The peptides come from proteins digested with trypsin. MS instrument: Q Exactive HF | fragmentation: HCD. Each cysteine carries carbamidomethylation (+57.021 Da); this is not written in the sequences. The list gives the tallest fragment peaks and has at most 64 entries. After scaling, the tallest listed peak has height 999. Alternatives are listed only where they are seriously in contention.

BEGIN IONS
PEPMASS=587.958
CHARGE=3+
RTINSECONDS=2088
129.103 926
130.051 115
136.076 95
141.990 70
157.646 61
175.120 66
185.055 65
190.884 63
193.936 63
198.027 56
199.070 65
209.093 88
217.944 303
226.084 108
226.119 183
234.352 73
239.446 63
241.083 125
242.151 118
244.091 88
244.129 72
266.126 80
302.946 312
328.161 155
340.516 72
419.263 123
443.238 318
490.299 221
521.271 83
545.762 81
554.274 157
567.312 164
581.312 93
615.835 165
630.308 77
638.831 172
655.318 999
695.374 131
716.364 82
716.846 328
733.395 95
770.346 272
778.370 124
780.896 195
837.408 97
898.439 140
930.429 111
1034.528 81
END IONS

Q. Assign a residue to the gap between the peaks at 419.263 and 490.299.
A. Taking the difference yields 71.036, in agreement with alanine (A), residue mass 71.037.

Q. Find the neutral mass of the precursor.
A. With 1.00728 as the proton mass, (m/z − 1.00728) × 3 = 1760.852 Da.

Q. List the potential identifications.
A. (ac)-SENLDKSNVNEAGKSK
Conf.: 99%

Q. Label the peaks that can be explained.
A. 129.10 is y1-H2O, 490.30 is y5, 638.83 is y12++, 695.37 is y13++, 241.08 is b2-H2O, 419.26 is y4, 130.05 is b1, 930.43 is b8, 733.40 is y7, 581.31 is y11++, 716.36 is y7-NH3

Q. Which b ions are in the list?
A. b1 and b8.

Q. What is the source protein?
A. T-complex protein 11-like protein 1 (TCP11L1, Q9NUJ3), residues 2 to 17.

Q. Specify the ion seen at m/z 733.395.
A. The peak at m/z 733.395 is assigned to y7, which represents the last 7 residues (NEAGKSK), charge 1+.

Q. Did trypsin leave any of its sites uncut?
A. 2 altogether: after K6 and K14.